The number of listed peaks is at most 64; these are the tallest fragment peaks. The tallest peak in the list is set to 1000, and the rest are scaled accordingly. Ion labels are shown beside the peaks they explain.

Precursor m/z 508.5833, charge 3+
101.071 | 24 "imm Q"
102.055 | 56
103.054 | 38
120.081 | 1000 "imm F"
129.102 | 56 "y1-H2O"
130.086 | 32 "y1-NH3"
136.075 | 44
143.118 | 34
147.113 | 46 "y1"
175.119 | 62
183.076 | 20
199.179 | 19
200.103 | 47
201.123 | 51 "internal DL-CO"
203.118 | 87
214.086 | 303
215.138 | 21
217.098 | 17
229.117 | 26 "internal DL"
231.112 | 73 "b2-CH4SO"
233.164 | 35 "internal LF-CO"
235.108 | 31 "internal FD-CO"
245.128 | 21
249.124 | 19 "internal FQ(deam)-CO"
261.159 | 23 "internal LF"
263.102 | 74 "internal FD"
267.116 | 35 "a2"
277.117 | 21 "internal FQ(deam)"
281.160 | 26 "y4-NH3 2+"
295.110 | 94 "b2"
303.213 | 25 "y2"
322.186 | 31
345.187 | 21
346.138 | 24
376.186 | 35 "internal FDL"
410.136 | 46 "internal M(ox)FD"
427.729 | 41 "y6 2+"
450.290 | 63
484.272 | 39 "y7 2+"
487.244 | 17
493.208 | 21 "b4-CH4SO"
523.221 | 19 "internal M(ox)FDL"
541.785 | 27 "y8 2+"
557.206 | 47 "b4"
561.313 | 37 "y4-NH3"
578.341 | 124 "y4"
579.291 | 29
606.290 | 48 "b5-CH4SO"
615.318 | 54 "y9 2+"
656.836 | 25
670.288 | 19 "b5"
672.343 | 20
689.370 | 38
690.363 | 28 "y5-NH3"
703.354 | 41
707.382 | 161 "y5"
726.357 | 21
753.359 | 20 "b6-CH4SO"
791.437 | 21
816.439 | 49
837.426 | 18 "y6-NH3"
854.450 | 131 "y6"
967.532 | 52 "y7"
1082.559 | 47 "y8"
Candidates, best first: {"FM(ox)FDLFQ(deam)QFRK": "98%"}
PTMs: oxidation on M2 and deamidation on Q7
Molecular formula: C73H102N16O18S
Calculated mass: 1522.7279 Da
Precursor error: +0.1 ppm
Backbone bonds with an ion: 8 of 10
Neutral mass: 1522.728 Da
Residues whose order the peaks leave open: F1-M2, Q8-F9

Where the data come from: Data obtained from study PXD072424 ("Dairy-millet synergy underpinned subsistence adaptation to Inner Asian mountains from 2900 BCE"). The sample comes from Homo sapiens. Conditions of this sample: material: dental calculus; extract: EDTA demineralization, FASP tryptic digest. Peptides were produced with trypsin as the protease. The instrument was Q Exactive HF.